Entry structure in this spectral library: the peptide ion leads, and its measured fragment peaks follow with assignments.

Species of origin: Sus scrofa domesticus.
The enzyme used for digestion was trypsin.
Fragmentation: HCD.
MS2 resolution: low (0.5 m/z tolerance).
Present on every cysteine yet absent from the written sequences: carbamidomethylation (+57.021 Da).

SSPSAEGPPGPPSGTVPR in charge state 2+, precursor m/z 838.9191
127.14/2015
129.08/4561
157.07/3809 [b2-H2O or y1-H2O]
175.18/6661 [y1]
185.02/2663
204.15/2252
238.14/3570
268.32/2398
309.06/2413
328.18/2085
341.07/1943
363.98/2246
368.62/2530
385.26/2095
405.51/2261
412.03/2735
430.35/4478 [b5]
446.32/2029
448.12/1974
453.13/2670
477.96/2476
482.10/2987
518.76/2134
529.06/2243
531.34/10000 [y11^2+]
539.78/2079
541.48/2465
560.57/2239
561.75/2415
567.48/3126
578.13/2309
598.13/2746
611.20/2313
614.02/4226
617.52/2463
618.16/2248
624.40/3767 [y13^2+]
626.23/6300
638.37/2270
649.63/2789
663.07/2354
664.10/2123
683.45/2800
687.73/2624
688.96/2835
694.29/2604
696.12/2008
698.22/2720
703.19/2878
707.55/2452
713.29/2902 [b8 or y7]
715.88/2337
721.36/3039
724.23/2961
727.05/2154
737.23/2304
752.00/5948 [y16^2+]
760.35/4267
767.16/2350
769.05/2626
775.80/2576
790.76/3000
795.42/3052 [y17^2+]
797.19/2504
799.34/2287
801.10/2770
805.86/2817
806.80/2083
810.45/4226 [y8]
811.29/3983
812.25/3222
816.21/3026
820.34/3735
821.42/4861
825.36/2859
829.53/6791
830.80/2034
833.53/4020
849.31/2217 [b10-H2O]
867.35/2815 [b10]
883.41/2552
890.42/2398
925.21/4135
944.50/2252
952.18/2217
964.45/6909 [b11 or y10]
1000.58/2248
1004.65/2223
1012.97/2965
1059.55/2102
1061.56/9113 [y11]
1085.42/3191
1109.11/2239
1118.58/9983 [y12]
1119.49/4583 [y12 M+1]
1135.59/2996
1190.87/2074
1210.53/2008
1231.43/2064
1247.49/2898
Match confidence: 99%